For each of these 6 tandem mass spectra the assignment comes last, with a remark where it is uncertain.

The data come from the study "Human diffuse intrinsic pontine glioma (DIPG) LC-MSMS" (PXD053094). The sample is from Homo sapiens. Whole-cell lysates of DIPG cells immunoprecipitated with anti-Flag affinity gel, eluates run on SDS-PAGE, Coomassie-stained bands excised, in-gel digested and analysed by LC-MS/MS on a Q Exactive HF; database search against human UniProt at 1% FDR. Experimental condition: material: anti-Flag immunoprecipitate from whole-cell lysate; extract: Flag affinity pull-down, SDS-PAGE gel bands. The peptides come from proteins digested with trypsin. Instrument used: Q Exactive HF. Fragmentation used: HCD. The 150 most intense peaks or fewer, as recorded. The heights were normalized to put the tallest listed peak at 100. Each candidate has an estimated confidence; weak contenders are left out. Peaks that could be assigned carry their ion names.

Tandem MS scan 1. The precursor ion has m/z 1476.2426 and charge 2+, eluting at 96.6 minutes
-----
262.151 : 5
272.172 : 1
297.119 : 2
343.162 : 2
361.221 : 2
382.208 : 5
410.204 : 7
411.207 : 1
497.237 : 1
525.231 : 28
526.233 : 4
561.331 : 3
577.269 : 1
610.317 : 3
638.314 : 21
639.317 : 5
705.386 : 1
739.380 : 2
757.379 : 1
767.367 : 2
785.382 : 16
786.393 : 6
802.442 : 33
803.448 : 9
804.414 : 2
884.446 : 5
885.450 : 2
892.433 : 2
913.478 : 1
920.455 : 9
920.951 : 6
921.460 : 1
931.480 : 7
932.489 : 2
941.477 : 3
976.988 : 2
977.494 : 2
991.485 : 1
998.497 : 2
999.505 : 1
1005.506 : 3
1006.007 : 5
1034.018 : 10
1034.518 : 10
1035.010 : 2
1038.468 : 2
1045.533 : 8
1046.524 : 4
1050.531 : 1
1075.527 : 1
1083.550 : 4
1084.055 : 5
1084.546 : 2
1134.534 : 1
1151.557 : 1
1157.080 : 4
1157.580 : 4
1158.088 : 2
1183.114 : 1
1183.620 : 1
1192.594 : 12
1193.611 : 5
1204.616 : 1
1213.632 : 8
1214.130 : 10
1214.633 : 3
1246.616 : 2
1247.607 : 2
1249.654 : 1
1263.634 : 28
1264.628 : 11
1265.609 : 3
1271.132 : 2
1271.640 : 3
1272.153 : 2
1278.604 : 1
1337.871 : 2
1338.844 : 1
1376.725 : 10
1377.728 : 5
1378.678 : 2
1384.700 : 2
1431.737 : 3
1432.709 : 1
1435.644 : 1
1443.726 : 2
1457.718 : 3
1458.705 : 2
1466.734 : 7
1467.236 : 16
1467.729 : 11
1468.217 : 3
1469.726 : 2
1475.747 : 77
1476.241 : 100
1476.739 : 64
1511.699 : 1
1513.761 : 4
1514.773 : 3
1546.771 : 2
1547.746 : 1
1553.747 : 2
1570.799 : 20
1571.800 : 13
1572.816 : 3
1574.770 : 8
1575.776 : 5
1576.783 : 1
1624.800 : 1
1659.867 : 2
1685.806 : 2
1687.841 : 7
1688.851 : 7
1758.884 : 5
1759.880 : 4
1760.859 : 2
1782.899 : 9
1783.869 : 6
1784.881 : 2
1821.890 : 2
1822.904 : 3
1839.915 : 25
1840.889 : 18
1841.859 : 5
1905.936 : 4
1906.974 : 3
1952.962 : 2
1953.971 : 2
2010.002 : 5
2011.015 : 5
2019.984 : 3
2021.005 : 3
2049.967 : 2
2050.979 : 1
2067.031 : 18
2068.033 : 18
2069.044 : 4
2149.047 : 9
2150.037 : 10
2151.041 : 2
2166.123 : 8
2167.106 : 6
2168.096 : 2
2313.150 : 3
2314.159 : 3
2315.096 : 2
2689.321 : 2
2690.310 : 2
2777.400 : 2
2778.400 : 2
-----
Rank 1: unassigned

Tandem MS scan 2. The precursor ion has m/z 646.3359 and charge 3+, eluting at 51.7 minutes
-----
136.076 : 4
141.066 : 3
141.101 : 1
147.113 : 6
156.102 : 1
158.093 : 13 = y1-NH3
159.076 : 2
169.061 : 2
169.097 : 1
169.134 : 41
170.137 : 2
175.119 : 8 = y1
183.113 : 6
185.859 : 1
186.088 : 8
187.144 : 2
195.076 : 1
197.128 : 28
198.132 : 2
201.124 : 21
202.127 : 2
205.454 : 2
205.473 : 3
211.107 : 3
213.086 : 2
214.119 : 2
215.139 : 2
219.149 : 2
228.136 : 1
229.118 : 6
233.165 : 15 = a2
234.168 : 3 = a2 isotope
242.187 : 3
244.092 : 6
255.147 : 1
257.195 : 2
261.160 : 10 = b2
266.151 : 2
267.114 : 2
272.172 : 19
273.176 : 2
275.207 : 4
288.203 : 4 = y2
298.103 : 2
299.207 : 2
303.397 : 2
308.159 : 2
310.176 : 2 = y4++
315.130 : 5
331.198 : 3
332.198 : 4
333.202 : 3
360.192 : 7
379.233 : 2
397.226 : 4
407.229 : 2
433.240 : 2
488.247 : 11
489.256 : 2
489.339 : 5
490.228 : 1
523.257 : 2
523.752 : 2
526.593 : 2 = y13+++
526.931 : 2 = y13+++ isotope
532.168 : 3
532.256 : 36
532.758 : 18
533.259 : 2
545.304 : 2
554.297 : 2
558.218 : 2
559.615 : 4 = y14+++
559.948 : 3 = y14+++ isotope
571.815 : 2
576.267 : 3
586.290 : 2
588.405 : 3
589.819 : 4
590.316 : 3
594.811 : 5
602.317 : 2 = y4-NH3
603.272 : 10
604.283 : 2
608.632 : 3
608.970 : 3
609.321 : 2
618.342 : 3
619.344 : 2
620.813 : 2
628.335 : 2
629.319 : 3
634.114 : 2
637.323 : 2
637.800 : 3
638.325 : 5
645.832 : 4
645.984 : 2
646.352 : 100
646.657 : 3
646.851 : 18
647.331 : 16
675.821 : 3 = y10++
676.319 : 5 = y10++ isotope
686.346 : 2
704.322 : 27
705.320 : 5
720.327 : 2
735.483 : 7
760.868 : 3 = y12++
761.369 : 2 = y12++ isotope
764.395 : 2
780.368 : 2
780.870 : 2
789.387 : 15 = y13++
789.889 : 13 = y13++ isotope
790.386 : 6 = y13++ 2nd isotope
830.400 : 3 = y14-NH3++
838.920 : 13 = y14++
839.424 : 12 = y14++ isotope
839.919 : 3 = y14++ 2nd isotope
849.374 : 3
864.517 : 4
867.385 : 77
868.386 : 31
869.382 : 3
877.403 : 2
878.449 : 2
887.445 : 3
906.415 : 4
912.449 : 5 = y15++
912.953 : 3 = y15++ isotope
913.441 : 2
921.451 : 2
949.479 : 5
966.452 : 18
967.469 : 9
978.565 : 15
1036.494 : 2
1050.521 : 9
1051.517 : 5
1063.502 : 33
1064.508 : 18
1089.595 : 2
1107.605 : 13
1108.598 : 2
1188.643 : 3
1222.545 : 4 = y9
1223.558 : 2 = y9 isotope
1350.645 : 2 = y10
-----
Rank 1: IFVGGIKEDTEEH[+57.0215]HLR
Match probability: 20%
Not ruled out: IFVGGIKEDTEEHH[+57.0215]LR - 20%; IFVGGIKE[+57.0215]DTEEHHLR - 10%; LFVGGIKE[+57.0215]DTEEHHLR - 10%; other - 40%

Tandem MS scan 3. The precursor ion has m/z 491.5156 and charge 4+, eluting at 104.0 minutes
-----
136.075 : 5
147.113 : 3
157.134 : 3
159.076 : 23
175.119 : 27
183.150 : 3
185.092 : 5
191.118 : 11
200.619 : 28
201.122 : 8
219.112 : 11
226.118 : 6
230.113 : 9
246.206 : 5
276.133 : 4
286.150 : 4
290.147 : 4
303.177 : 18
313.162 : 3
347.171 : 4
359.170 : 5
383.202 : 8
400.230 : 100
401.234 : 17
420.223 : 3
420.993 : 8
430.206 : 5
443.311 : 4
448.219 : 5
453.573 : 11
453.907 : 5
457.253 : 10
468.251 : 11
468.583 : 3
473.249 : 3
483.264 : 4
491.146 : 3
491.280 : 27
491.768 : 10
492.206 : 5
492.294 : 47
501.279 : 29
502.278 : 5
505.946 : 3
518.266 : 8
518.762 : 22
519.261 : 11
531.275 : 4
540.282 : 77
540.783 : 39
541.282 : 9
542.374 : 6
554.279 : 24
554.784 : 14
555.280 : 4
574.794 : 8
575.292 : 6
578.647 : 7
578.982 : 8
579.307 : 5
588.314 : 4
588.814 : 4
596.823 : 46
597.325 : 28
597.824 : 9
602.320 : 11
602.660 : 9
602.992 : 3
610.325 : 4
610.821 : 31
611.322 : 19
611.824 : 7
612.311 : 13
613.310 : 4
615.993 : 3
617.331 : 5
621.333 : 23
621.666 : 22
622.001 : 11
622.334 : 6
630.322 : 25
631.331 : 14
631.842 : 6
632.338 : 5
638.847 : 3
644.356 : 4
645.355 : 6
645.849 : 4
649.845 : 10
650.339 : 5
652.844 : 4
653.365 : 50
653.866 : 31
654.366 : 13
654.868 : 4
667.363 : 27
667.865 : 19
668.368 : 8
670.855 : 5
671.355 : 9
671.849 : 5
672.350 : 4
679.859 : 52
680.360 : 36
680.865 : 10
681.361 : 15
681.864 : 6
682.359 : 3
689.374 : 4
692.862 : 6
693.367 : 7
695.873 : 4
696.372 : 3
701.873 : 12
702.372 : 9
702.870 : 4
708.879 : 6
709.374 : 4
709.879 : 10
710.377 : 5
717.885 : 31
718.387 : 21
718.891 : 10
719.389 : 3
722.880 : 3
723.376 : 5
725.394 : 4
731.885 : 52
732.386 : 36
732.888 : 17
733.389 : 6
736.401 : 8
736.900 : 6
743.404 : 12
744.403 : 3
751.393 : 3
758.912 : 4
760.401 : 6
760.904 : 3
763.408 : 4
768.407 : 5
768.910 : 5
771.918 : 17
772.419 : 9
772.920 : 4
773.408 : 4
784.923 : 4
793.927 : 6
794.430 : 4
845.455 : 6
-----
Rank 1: unassigned

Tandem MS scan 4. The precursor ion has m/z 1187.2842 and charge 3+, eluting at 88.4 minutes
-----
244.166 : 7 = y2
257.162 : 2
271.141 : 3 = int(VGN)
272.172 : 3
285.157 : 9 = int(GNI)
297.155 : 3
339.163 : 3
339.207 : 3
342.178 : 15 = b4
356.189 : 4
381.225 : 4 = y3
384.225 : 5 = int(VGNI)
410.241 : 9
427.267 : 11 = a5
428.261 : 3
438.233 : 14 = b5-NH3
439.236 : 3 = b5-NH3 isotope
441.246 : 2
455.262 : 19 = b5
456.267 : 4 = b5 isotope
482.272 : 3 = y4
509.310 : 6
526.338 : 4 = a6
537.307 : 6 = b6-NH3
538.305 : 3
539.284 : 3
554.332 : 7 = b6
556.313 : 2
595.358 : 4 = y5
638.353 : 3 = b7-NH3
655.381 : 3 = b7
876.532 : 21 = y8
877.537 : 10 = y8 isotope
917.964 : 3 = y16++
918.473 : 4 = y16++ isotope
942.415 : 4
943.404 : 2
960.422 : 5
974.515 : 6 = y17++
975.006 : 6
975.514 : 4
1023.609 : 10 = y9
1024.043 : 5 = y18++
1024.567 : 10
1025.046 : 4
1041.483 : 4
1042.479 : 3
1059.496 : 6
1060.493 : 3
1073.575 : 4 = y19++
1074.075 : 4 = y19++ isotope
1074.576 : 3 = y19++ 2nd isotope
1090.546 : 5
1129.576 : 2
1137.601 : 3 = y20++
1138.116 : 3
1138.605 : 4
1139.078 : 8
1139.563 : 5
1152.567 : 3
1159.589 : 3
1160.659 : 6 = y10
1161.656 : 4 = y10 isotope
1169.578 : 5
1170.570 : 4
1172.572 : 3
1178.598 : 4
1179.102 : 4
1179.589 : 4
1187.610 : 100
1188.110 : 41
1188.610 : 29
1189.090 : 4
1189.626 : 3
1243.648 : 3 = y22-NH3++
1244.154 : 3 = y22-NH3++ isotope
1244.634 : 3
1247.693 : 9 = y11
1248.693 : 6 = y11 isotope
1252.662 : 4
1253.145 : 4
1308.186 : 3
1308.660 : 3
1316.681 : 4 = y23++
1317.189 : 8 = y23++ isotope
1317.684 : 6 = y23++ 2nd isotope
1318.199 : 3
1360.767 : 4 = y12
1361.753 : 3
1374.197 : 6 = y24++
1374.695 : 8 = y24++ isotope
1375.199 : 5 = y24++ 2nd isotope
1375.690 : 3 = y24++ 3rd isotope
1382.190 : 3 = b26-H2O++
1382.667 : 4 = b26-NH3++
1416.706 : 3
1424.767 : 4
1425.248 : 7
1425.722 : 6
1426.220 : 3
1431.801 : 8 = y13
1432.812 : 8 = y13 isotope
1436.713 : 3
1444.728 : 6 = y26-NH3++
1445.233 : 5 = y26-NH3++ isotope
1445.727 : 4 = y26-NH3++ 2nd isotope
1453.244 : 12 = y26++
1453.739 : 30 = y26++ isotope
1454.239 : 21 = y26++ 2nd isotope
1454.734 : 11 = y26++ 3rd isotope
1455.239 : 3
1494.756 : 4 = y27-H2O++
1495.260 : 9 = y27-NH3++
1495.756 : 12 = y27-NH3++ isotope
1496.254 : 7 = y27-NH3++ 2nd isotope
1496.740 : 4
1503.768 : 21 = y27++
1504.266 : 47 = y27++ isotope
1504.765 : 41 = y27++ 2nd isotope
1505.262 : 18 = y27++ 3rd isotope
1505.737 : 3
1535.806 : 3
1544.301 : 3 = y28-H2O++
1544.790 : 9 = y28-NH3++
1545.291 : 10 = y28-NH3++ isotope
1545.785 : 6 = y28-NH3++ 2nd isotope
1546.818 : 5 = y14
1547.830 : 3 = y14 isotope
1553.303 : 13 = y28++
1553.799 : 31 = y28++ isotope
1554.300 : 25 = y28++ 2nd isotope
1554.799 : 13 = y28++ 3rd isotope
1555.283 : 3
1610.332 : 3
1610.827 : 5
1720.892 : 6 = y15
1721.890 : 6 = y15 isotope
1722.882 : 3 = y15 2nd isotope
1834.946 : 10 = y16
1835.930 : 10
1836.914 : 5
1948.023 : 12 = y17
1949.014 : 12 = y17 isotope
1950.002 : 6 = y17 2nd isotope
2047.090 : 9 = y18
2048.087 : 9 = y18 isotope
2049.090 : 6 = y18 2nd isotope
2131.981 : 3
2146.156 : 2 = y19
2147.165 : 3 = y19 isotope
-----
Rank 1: AVGNIVTGTDEQTQVVLNC[+71.0371]DALSHFPALLTHPK
Match probability: 90%

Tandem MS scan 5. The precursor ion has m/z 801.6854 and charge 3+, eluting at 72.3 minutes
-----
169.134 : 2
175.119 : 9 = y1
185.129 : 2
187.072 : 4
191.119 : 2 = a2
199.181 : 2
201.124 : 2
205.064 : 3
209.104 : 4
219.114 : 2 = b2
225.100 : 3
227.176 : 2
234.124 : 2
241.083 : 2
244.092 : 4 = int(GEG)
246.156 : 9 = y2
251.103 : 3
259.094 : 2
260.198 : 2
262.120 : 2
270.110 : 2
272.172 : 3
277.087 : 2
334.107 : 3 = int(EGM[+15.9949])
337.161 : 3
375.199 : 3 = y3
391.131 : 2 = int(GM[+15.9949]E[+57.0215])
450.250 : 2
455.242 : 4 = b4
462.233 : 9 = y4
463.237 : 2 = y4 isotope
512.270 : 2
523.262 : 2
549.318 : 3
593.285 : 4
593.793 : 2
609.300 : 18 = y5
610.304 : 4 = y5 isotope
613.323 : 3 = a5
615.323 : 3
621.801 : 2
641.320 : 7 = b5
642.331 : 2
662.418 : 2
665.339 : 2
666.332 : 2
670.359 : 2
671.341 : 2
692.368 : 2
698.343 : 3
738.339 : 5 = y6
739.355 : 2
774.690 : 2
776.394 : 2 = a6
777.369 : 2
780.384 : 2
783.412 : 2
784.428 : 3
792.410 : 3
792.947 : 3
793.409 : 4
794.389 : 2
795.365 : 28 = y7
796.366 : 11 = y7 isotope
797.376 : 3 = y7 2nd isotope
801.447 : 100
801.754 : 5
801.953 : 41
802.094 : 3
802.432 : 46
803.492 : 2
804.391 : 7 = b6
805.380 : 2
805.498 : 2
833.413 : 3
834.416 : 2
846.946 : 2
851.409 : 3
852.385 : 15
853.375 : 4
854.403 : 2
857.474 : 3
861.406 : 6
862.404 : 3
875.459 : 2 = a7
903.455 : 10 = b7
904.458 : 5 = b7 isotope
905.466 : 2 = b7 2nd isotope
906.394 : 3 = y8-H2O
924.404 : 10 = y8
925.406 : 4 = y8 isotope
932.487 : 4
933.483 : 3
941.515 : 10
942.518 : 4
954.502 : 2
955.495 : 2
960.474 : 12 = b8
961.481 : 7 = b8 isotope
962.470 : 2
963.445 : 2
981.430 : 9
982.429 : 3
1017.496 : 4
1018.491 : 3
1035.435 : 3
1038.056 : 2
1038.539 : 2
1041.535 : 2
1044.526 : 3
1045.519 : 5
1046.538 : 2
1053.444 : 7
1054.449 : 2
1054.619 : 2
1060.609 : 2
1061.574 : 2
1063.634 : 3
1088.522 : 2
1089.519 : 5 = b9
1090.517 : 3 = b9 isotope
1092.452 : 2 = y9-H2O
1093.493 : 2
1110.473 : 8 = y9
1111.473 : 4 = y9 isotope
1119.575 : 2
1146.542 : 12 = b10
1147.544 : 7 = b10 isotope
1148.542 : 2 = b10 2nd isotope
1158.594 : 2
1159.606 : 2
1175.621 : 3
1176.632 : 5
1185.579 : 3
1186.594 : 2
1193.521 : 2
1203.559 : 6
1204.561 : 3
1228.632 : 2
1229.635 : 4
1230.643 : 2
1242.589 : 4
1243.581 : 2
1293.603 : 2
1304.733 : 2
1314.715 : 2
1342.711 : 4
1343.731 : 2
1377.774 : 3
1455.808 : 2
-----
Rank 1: AFVHWYVGEGM[+15.9949]E[+57.0215]EGEFSEAR
Match probability: 35%
Not ruled out: AFVHWYVGE[+57.0215]GM[+15.9949]EEGEFSEAR - 20%; AFVHWYVGEGM[+15.9949]EE[+57.0215]GEFSEAR - 10%; other - 35%

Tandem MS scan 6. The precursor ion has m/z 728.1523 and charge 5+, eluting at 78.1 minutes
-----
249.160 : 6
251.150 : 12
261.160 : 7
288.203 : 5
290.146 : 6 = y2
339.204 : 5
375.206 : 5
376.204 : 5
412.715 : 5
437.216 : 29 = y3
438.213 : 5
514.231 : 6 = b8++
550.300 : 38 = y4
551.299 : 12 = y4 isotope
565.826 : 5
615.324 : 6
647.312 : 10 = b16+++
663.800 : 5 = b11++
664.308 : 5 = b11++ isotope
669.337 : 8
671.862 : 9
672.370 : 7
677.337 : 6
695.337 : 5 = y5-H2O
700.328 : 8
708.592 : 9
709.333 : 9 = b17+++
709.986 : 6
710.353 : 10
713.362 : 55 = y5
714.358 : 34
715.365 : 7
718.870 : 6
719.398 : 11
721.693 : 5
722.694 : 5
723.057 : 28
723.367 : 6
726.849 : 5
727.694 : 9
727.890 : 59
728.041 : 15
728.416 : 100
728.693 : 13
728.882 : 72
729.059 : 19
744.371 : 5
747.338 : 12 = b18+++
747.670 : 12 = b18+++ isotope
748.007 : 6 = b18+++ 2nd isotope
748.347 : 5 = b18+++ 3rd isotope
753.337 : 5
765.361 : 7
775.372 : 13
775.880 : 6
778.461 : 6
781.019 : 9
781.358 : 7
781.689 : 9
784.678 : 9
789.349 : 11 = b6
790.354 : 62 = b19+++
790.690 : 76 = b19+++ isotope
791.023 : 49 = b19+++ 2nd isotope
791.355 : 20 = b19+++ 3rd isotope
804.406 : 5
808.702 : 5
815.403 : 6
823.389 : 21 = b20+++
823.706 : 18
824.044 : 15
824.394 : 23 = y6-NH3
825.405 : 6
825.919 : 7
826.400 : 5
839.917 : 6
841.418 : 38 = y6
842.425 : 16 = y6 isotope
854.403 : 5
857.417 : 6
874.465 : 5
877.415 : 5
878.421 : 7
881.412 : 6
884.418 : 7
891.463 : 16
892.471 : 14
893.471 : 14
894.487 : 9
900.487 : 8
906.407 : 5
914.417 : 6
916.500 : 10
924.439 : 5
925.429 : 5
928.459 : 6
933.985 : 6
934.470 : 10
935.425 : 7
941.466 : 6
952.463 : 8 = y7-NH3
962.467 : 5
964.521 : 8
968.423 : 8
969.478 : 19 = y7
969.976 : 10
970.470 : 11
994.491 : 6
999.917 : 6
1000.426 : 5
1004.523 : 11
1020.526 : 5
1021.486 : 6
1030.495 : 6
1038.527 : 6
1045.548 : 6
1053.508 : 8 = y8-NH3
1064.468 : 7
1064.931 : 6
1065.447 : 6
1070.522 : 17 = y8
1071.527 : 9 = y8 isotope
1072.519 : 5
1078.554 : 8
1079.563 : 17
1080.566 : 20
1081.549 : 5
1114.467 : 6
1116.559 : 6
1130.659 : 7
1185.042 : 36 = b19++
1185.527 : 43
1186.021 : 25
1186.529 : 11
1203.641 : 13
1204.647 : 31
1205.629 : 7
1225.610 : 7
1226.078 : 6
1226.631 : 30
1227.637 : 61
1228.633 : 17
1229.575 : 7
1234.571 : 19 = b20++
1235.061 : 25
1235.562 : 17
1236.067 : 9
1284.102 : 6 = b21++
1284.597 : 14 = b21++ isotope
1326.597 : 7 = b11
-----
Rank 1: LKEC[+57.0215]ED[+14.0157]THLGEEVDRNWNEVVTQQYLFDR
Match probability: 20%
Not ruled out: LK[+14.0157]EC[+57.0215]EDTHLGEEVDRNWNEVVTQQYLFDR - 20%; LKEC[+57.0215]E[+14.0157]DTHLGEEVDRNWNEVVTQQYLFDR - 20%; LKE[+14.0157]C[+57.0215]EDTHLGEEVDRNWNEVVTQQYLFDR - 20%